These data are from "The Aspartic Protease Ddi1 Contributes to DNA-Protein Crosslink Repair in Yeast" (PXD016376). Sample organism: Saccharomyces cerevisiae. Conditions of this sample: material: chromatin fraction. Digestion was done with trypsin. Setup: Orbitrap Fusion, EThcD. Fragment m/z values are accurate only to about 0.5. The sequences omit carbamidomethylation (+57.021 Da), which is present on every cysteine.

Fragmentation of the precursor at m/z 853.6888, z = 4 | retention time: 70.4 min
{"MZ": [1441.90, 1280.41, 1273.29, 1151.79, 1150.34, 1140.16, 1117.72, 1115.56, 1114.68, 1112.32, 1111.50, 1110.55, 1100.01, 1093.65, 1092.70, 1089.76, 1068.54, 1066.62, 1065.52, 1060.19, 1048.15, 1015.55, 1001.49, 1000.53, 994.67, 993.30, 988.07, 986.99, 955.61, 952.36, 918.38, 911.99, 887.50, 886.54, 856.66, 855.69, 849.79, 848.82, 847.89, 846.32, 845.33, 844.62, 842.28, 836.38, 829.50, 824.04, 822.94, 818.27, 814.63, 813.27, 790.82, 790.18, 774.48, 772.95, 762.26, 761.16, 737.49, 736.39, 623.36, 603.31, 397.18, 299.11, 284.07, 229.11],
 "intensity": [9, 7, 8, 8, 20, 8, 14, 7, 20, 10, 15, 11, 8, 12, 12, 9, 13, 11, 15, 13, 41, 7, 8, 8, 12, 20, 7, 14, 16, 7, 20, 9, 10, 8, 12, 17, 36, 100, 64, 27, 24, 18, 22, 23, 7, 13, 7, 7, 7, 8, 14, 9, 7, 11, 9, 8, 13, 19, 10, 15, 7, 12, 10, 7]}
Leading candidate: EHILILTPMQTFHQQYWDNLLQLNYPR
P(correct): 0.99
Monoisotopic mass: 3410.7234 Da | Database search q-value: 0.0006 | Protein match: Mannan polymerase complexes subunit MNN9 (MNN9, P39107) | Protein positions: 115-141 | Precursor neutral mass: 3410.726 Da
Assignments: 284.07 = c2, 397.18 = c3, 623.36 = c5, 736.39 = c6, 774.48 = z6, 790.18 = y6 or c13²⁺, 887.50 = z7, 918.38 = z14²⁺ or c15²⁺, 994.67 = y15²⁺, 1000.53 = z8, 1060.19 = z16²⁺, 1065.52 = c9, 1092.70 = c17²⁺, 1110.55 = z17²⁺, 1114.68 = z9, 1150.34 = c18²⁺, 1441.90 = c12